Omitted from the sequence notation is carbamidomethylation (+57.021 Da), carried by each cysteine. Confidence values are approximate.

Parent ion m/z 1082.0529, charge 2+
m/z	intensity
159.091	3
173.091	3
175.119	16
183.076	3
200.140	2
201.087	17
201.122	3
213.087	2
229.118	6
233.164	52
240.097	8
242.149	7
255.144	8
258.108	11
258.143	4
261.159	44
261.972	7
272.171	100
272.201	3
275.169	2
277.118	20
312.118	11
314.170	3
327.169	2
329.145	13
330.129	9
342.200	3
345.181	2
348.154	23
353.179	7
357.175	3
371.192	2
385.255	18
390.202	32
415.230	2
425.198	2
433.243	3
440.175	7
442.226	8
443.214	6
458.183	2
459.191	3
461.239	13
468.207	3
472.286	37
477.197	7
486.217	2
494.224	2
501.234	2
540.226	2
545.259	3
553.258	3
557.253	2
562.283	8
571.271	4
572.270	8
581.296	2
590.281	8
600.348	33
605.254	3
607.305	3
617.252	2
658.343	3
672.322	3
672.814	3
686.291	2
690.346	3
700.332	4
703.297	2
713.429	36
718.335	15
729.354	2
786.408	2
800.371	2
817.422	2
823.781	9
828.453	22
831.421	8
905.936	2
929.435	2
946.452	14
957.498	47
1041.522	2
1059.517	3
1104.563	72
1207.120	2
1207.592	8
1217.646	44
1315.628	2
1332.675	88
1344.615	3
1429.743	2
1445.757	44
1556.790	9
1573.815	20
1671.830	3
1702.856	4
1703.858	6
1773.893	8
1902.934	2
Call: LFEAEQLDLFEDIQSLPR
Estimated confidence: confident, 99%
Other possibilities: none
PTMs: none | Calculated monoisotopic mass: 2162.0895 Da | Precursor error: +0.8 ppm | Intensity explained: 88% | Cleavages seen: 16 of 17 | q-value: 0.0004 | Protein: Uncharacterized protein (TRIADDRAFT_56433, B3RY44) | Location: 299-316 | Neutral mass: 2162.091 Da
Assigned peaks: 173.091 [int. EA-CO], 175.119 [y1], 183.076 [int. EA-H2O], 201.087 [int. EA], 201.122 [int. SL], 229.118 [int. LD], 233.164 [a2], 240.097 [int. EQ-H2O], 242.149 [int. QL], 255.144 [y2-NH3], 258.108 [int. EQ], 261.159 [b2], 272.171 [y2], 277.118 [int. FE], 312.118 [int. EAE-H2O], 329.145 [int. AEQ], 330.129 [int. EAE], 342.200 [int. LDL], 348.154 [int. FEA], 353.179 [int. EQL-H2O], 357.175 [int. QLD], 371.192 [int. EQL], 385.255 [y3], 390.202 [b3], 433.243 [a4], 442.226 [int. AEQL], 458.183 [int. EAEQ], 461.239 [b4], 472.286 [y4], 477.197 [int. FEAE], 486.217 [int. EQLD], 562.283 [a5], 572.270 [b5-H2O], 590.281 [b5], 600.348 [y5], 690.346 [a6], 700.332 [b6-H2O], 713.429 [y6], 718.335 [b6], 828.453 [y7], 831.421 [b7], 946.452 [b8], 957.498 [y8], 1041.522 [b9-H2O], 1104.563 [y9], 1217.646 [y10], 1332.675 [y11], 1445.757 [y12], 1556.790 [y13-NH3], 1573.815 [y13], 1702.856 [y14], 1703.858 [y14 isotope], 1773.893 [y15], 1902.934 [y16]

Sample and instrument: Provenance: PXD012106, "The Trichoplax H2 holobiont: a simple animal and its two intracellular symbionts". The sample was taken from Trichoplax sp. H2. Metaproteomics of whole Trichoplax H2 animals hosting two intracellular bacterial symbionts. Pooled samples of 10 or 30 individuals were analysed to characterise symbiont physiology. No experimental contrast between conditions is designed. The sample: material: whole animals. Digestion enzyme: trypsin. Fragmentation by HCD; spectra measured on Q Exactive.